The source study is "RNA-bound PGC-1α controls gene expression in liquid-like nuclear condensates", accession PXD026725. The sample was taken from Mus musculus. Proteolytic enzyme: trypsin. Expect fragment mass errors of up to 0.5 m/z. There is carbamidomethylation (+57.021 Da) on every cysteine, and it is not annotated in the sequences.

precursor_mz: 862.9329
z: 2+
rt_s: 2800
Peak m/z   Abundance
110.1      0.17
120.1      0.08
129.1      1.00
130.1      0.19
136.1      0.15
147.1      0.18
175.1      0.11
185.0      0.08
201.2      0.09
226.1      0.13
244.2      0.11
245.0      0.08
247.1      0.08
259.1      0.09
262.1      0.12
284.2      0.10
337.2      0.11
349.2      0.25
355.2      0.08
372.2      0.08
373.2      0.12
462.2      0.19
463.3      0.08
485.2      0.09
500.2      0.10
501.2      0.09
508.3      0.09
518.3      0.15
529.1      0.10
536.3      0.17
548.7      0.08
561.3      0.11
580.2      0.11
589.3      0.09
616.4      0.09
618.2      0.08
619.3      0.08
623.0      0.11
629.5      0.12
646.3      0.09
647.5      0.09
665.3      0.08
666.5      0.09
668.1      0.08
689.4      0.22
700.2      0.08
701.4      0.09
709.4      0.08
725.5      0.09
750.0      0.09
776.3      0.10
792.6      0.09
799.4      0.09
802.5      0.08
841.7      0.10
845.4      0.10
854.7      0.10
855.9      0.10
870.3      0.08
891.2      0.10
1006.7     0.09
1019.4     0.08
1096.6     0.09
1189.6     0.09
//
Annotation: 147.1 -> y1; 262.1 -> y2; 349.2 -> y3; 462.2 -> y4; 561.3 -> y5; 689.4 -> y6; 802.5 -> y7; 1189.6 -> y10; 245.0 -> b2; 373.2 -> b3; 536.3 -> b4; 665.3 -> b5; 129.1 -> y1-H2O; 244.2 -> y2-H2O; 355.2 -> b3-H2O; 518.3 -> b4-H2O; 776.3 -> b6-H2O; 1019.4 -> b8-NH3; 508.3 -> a4; 136.1 -> imm Y
Best match: EDKYEEEIKVLSDK
Conf.: 99%
Modified residues: none
Chemical formula: C75H121N17O29
Calculated monoisotopic mass: 1723.8516 Da
Precursor mass error: -0.2 ppm
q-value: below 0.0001
Measured neutral mass: 1723.851 Da
Stretches of unproven order: E1-D2